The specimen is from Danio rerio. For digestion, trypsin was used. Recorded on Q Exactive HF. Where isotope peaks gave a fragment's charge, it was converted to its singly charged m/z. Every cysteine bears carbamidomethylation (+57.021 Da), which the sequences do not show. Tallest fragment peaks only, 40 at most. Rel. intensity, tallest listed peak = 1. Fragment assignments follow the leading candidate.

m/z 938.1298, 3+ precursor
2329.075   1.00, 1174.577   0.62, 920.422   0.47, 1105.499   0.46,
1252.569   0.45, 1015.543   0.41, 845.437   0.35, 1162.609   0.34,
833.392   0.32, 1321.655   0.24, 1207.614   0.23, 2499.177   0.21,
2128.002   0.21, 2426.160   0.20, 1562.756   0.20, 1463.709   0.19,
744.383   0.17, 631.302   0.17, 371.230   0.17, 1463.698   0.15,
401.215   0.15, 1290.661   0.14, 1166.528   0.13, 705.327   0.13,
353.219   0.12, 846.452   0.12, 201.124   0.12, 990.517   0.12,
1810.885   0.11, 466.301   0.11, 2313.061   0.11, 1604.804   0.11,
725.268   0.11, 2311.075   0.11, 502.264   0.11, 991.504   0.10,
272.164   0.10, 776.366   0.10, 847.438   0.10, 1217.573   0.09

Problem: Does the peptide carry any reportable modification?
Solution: Yes. Mods: deamidation on N12.

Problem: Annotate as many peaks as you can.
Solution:
201.124,b2
353.219,b4-H2O
371.230,b4
401.215,y3
466.301,b5-H2O
502.264,y4
631.302,y5
744.383,y6
845.437,y7
1015.543,y9
1162.609,y10
1290.661,y11
1604.804,y14
2329.075,y21
2499.177,y23

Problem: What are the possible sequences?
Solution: VTIGLPAGSHCN(+0.98)GAWQFGITIETPER - strong, 90%

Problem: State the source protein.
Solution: Uncharacterized protein LOC436988 (zgc:92360, Q6DG41), residues 310 to 335.

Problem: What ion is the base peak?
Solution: The peak at m/z 2329.075 belongs to y21, i.e. the last 21 residues (PAGSHCNGAWQFGITIETPER), charge 1+.